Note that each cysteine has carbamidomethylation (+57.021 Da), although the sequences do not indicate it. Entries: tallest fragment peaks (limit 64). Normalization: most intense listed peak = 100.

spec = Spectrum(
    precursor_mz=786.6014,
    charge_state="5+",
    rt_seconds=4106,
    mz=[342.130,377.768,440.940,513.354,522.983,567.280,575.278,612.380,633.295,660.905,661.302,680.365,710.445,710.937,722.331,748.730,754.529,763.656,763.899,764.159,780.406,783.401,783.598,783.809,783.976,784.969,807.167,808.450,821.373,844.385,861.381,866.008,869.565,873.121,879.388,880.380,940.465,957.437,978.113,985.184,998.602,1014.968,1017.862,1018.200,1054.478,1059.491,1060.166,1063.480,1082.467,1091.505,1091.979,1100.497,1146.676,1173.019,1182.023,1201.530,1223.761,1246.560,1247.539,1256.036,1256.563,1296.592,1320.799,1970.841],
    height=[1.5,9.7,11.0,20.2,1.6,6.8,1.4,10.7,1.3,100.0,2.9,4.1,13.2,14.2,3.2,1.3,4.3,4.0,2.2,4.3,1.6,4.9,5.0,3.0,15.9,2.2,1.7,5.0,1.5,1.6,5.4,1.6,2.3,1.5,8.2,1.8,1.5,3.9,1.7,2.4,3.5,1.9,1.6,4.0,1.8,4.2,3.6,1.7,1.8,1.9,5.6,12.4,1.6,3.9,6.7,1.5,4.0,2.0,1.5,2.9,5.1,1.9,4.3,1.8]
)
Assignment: EKENGFSSPPQIKDEPEDDGYFVPPKEDIKPLKR, probability 90%
Formula: C176H270N44O58
Cleavages seen: 11 of 33
From protein: DNA topoisomerase 1 (TOP1, P11387)
Residues whose order the peaks leave open: E1-S8, P10-G20, P25-K26, I29-K30, P31-R34
Annotated peaks: int. DEP (342.130), y6^2 (377.768), y11^3 (440.940), y4 (513.354), y13^3 (522.983), int. PPKED (567.280), y10^2 (612.380), y11^2 (660.905), int. PPKEDI (680.365), y12^2 (710.445), y6 (754.529), y13^2 (783.976), b8-H2O (861.381), y7 (869.565), b8 (879.388), y25^3 (985.184), y8 (998.602), b19-NH3^2 (1063.480), b20-NH3^2 (1091.979), b20^2 (1100.497), b21-H2O^2 (1173.019), b21^2 (1182.023), y10 (1223.761), b22-H2O^2 (1246.560), b23-NH3^2 (1296.592), y11 (1320.799)

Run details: Sampled organism(s): Homo sapiens. Experimental condition: treatment: SP1 motif DNA; method: label-free; reduction/alkylation: TCEP and MMTS. Protein cleavage by trypsin. Method used for fragmentation: HCD.